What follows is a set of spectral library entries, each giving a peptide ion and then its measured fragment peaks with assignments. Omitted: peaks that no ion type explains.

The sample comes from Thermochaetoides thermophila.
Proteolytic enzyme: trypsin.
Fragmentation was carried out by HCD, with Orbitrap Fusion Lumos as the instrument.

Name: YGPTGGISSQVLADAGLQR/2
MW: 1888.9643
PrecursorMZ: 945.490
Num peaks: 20
313.151 6 GPTG internal
473.281 8 y_4+
544.320 36 y_5+
618.321 15 a_7+
646.322 9 b_7+
659.351 9 y_6+
730.382 17 y_7+
835.448 18 y_17++
843.467 39 y_8+
863.954 11 y_18++
942.535 29 y_9+
1047.506 8 b_11+
1053.563 7 y_10-NH3+
1070.590 11 y_10+
1157.627 36 y_11+
1244.659 100 y_12+
1357.745 10 y_13+
1414.762 29 y_14+
1471.787 36 y_15+
1572.838 8 y_16+
Estimated confidence: very high